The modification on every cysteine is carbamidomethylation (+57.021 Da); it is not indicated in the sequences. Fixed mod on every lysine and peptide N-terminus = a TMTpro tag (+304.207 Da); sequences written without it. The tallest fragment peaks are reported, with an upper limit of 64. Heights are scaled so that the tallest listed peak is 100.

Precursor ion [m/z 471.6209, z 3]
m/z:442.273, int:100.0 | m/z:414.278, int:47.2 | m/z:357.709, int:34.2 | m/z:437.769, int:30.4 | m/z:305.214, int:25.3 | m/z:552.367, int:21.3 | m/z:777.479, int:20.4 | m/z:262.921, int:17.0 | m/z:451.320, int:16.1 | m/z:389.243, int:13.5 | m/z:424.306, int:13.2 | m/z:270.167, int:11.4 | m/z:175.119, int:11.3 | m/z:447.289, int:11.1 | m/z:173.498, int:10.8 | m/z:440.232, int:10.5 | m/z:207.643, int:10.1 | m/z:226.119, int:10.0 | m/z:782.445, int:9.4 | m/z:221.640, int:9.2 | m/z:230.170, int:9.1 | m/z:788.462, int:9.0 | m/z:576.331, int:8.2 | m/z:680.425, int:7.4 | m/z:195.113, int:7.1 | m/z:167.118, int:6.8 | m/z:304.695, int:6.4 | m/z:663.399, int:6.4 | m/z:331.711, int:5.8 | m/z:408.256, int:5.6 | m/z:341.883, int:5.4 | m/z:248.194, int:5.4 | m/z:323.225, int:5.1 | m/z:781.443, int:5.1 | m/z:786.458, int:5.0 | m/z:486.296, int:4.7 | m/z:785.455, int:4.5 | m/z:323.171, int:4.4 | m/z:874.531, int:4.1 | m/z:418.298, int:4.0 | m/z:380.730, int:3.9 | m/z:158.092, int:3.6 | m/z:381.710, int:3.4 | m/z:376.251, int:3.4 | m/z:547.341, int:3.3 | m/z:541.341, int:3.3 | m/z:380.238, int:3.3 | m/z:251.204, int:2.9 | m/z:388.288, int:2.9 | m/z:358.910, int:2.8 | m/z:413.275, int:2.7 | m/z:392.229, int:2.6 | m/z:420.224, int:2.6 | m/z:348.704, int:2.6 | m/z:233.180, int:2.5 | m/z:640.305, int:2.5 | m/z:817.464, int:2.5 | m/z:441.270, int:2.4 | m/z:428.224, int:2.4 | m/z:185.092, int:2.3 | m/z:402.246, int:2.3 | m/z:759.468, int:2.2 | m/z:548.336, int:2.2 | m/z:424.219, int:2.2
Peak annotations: y1 +K = 451.320, y2 +T = 552.367, y3 +Q = 680.425, y4 +P = 777.479, y4²⁺ = 389.243, y5 +P = 874.531, y5²⁺ = 437.769, y6²⁺ +P = 486.296, b1 +H = 442.273, b1²⁺ = 221.640, b2²⁺ +P = 270.167, y3-NH3 = 663.399, y3-H2O²⁺ = 331.711, y4-H2O = 759.468, y4-H2O²⁺ = 380.238, y4-NH3²⁺ = 380.730, a1 = 414.278, int(PP-CO) = 167.118, int(PP) = 195.113, int(PQ) = 226.119, int(PPQ) = 323.171, int(PPPQ) = 420.224, int(PPQT) = 424.219, cleaved tag = 305.214
Possible peptides:
1) HPPPQTK [almost certain, 99%]
Modified residues: only the fixed ones; Molecular formula: C52[13C]14H107N13[15N]4O16; Calculated monoisotopic mass: 1411.8433 Da; Order not fixed by the main ion series: none

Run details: Source organism: Rattus norvegicus. Protease used: trypsin. How were the spectra acquired? On Orbitrap Fusion, using HCD.